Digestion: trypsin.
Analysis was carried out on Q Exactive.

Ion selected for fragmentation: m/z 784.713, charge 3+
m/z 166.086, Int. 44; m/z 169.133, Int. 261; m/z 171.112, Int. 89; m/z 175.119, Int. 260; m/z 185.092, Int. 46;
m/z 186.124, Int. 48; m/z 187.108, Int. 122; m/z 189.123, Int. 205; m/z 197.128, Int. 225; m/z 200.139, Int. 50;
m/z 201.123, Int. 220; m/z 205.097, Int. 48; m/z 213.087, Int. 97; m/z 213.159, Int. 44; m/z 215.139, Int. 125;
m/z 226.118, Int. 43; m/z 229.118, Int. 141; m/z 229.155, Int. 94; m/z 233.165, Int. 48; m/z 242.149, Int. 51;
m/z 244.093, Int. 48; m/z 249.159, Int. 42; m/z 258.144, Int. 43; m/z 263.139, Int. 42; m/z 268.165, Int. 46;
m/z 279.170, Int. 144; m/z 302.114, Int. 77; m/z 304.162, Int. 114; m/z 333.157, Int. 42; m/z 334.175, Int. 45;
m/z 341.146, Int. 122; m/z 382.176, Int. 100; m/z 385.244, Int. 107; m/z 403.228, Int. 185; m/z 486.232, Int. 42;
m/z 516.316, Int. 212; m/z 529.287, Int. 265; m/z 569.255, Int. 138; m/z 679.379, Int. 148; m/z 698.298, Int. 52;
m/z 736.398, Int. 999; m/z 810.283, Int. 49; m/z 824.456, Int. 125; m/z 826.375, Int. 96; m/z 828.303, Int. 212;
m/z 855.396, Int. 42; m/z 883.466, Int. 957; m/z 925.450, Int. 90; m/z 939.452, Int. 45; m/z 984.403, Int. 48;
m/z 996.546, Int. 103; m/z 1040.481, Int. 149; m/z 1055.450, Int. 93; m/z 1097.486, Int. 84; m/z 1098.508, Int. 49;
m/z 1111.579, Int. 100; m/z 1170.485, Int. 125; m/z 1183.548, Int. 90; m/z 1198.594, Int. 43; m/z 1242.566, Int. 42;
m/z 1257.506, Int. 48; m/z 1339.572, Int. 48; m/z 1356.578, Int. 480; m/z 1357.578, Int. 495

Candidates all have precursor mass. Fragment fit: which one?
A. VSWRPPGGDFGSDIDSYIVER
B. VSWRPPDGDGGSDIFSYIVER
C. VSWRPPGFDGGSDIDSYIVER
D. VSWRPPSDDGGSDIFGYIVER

Result: D, VSWRPPSDDGGSDIFGYIVER. Looking at matched b and y ions, we get 7 for A, 7 for B, 7 for C and 16 for D.

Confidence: 99%
Marked peaks:
175.12,y1
304.16,y2
403.23,y3
516.32,y4
679.38,y5
736.40,y6
883.47,y7
996.55,y8
1111.58,y9
1198.59,y10
187.11,b2
529.29,b4
925.45,b8
1040.48,b9
1097.49,b10
1356.58,b13
855.40,y16-NH3^2
569.26,b11-NH3^2
1339.57,b13-NH3
185.09,internal PS
201.12,internal DI-CO
205.10,internal FG
213.16,internal IV
229.12,internal DI
334.18,internal GYI
1357.58,b13+i